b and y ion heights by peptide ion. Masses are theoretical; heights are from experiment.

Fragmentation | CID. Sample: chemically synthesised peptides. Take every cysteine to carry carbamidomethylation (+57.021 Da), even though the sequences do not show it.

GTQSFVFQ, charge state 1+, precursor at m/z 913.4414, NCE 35
287.135 <1.6>(b3) 294.145 <4.8>(y2) 393.213 <4.8>(y3) 521.235 <17.5>(b5) 540.282 <11.1>(y4) 620.304 <100.0>(b6) 627.314 <11.1>(y5) 755.372 <11.1>(y6) 767.372 <87.3>(b7)

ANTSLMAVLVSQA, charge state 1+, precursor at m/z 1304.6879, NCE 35
687.404 <2.0>(y7) 689.329 <2.0>(b7) 788.397 <17.0>(b8) 901.481 <28.0>(b9) 1000.550 <100.0>(b10) 1087.582 <37.0>(b11) 1215.640 <44.0>(b12)

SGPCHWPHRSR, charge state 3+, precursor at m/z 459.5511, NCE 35
145.061 <1.0>(b2) 278.159 <2.0>(y4²⁺) 326.686 <17.0>(y5²⁺) 402.144 <2.0>(b4) 411.671 <100.0>(b7²⁺) 419.725 <20.0>(y6²⁺) 480.201 <1.0>(b8²⁺) 488.255 <16.0>(y7²⁺) 539.203 <5.0>(b5) 558.251 <1.0>(b9²⁺)
568.270 <16.0>(y8²⁺) 616.796 <35.0>(y9²⁺) 645.307 <4.0>(y10²⁺) 652.364 <1.0>(y5) 725.282 <3.0>(b6)

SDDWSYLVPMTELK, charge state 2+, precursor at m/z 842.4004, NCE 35
490.287 <2.0>(y4) 504.173 <2.0>(b4) 591.205 <3.0>(b5) 718.380 <100.0>(y6) 754.268 <6.0>(b6) 817.449 <28.0>(y7) 867.352 <11.0>(b7) 930.533 <19.0>(y8) 966.420 <46.0>(b8) 1093.596 <10.0>(y9)
1180.628 <8.0>(y10) 1537.688 <1.0>(b13)